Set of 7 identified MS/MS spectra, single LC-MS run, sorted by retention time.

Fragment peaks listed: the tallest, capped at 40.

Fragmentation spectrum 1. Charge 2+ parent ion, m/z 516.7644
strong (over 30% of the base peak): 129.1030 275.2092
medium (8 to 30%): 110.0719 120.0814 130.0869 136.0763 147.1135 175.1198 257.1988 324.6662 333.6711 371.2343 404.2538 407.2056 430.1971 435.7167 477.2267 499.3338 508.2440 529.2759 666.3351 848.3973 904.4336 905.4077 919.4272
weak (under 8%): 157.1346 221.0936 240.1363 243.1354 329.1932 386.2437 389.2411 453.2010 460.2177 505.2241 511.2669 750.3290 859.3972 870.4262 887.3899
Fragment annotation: y1 +K (147.1135) | y8 (848.3973) | y9 +A (919.4272) | y9(2+) (460.2177) | y1-18 (129.1030) | y1-17 (130.0869) | a2 (157.1346) | p-17(2+) (508.2440) | imm H (110.0719) | imm Y (136.0763)
Sequence: IAGYAHESGK, 0.90
Calculated mass: 1031.5036 Da
Organism: Acididesulfobacillus acetoxydans
Observed mass: 1031.514 Da
Residues the ladder does not order: G3-G9

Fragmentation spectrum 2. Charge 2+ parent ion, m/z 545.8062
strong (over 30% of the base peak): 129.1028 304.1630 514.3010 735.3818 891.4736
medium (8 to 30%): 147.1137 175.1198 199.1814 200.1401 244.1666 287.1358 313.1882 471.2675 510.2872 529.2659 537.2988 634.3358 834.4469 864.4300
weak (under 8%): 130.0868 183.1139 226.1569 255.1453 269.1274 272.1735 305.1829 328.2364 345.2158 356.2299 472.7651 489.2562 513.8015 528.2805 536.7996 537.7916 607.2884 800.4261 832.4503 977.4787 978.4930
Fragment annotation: y1 +R (175.1198) | y2 +P (272.1735) | y4 +AQ (471.2675) | y5 +Y (634.3358) | y6 +T (735.3818) | y7 +V (834.4469) | y8 +G (891.4736) | y9(2+) +K (510.2872) | b2 +AK (200.1401) | b4 +GV (356.2299) | y2-17 (255.1453) | b2-17 (183.1139) | a4 (328.2364) | p-18(2+) (536.7996) | p-17(2+) (537.2988)
Sequence: AKGVTYAQPR, 0.99
Calculated mass: 1089.5931 Da
Organism: Acididesulfobacillus acetoxydans
Observed mass: 1089.598 Da
Residues the ladder does not order: A7-Q8

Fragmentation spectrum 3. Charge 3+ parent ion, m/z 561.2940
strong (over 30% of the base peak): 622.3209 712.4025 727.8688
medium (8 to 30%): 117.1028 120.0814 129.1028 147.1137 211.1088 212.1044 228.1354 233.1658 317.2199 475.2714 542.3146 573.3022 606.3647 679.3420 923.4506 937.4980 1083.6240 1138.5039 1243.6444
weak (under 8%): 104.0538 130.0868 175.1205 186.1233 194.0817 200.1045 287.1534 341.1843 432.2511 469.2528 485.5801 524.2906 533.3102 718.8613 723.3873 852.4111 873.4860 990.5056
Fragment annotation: y1 +K (147.1137) | y3 +GL (317.2199) | y4 +D (432.2511) | y11 (1243.6444) | y11(2+) (622.3209) | y12(2+) +N (679.3420) | y13(2+) +P (727.8688) | y13(3+) (485.5801) | b2 +VQ (228.1354) | y1-18 (129.1028) | y1-17 (130.0868) | y13-18(2+) (718.8613) | b2-17 (211.1088) | internal-PN (212.1044)
Sequence: VQPNPTDRNVEDGLK, 0.90
Calculated mass: 1680.8431 Da
Organism: Acididesulfobacillus acetoxydans
Observed mass: 1680.860 Da
Residues the ladder does not order: V1-Q2, P5-E11, G13-L14

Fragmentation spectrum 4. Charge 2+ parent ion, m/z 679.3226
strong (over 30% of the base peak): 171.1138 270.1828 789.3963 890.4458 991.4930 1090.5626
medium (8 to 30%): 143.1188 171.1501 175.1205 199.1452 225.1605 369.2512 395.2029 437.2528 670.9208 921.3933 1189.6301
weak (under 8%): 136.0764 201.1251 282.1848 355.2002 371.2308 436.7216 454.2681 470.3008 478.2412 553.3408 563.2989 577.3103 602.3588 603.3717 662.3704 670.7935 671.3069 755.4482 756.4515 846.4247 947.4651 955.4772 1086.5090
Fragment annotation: y1 +R (175.1205) | y3 +YV (437.2528) | y9 (1086.5090) | b8 (921.3933) | p-17(2+) (670.7935) | imm Y (136.0764)
Sequence: RDWGYAGDYVR, 0.90
Calculated mass: 1356.6211 Da
Organism: Acididesulfobacillus acetoxydans
Observed mass: 1356.631 Da
Residues the ladder does not order: R1-D2, W3-D8, Y9-V10

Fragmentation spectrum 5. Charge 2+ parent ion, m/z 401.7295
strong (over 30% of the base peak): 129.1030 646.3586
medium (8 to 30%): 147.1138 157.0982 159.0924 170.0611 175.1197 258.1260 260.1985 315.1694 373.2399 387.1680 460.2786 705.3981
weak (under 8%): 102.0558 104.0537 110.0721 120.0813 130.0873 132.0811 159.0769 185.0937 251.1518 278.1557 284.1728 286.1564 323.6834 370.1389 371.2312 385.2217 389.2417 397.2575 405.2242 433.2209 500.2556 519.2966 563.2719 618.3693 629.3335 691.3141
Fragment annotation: y1 +K (147.1138) | y2 +L (260.1985) | y3 +E (389.2417) | y4 +A (460.2786) | y5 +W (646.3586) | y5(2+) (323.6834) | b2 +GV (157.0982) | y1-17 (130.0873) | y3-18 (371.2312) | y5-17 (629.3335) | y5-17(2+) (315.1694) | a2 (129.1030) | internal-WA (258.1260) | internal-VW (286.1564) | internal-WAE (387.1680) | internal-WAEL (500.2556) | imm E (102.0558) | imm W (159.0924)
Sequence: GVWAELK, 0.99
Calculated mass: 801.4385 Da
Organism: Acididesulfobacillus acetoxydans
Observed mass: 801.444 Da
Residues the ladder does not order: G1-V2

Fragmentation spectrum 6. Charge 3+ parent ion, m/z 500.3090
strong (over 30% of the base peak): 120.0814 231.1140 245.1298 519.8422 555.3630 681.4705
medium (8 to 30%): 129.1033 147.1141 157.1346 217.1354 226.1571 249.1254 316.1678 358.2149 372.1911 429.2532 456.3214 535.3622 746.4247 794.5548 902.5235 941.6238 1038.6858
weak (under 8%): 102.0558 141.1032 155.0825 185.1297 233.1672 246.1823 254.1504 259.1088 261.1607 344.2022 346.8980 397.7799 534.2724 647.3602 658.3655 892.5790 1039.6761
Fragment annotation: y1 +K (147.1141) | y2 +V (246.1823) | y4 +PL (456.3214) | y6 +PK (681.4705) | y7 +L (794.5548) | y7(2+) (397.7799) | y8 +F (941.6238) | y9 +P (1038.6858) | y9(2+) (519.8422) | y10(2+) +A (555.3630) | y1-18 (129.1033) | b2-18 (259.1088) | b3-18 (372.1911) | a1 (102.0558) | a2 (249.1254) | internal-LA-28 (157.1346) | internal-LA (185.1297) | internal-PF-28 (217.1354) | internal-PK (226.1571) | internal-FL-28 (233.1672) | internal-PF (245.1298) | internal-FL (261.1607) | internal-APF (316.1678) | internal-PFL (358.2149) | internal-FLAP (429.2532) | internal-PKPLV (535.3622) | imm F (120.0814)
Sequence: EFLAPFLPKPLVK, 0.99
Calculated mass: 1497.8959 Da
Organism: Acididesulfobacillus acetoxydans
Observed mass: 1497.905 Da
Residues the ladder does not order: E1-L3, P8-K9, P10-L11

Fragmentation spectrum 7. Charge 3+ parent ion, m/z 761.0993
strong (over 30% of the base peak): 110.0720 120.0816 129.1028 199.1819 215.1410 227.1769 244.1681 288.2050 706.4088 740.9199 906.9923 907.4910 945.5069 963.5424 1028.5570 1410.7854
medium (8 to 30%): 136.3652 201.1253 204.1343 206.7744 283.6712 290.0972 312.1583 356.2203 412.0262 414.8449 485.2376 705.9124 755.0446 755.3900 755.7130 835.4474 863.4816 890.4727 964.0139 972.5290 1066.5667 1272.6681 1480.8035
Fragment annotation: y12 (1410.7854) | y12(2+) (705.9124) | y15(2+) +SDL (863.4816) | y16(2+) +S (906.9923) | y17(2+) +L (963.5424) | b2 +LL (227.1769) | b3 +E (356.2203) | y1-18 (129.1028) | a2 (199.1819) | y12(2+)+i (706.4088) | y16(2+)+i (907.4910)
Sequence: LLELSSDLPIVLEVVDRNEK, 0.90
Calculated mass: 2280.2577 Da
Organism: Acididesulfobacillus acetoxydans
Observed mass: 2280.276 Da
Residues the ladder does not order: S6-L8, P9-K20

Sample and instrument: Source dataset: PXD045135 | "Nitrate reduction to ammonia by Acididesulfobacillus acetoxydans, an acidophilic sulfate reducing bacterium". The sample was obtained from Acididesulfobacillus acetoxydans. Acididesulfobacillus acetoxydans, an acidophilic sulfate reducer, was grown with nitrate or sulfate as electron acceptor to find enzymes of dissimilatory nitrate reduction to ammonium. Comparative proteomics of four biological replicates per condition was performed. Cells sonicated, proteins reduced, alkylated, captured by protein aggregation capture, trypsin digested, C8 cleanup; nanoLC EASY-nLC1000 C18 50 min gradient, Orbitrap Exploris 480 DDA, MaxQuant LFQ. Experimental condition: strain: DSM 29876; material: cells; medium: anoxic basal medium with glycerol and yeast extract; time: mid-exponential phase; treatment: nitrate as electron acceptor (20 mM nitrate). Peptides were produced with trypsin as the protease. Mass spectrometer Orbitrap Exploris 480, fragmentation HCD.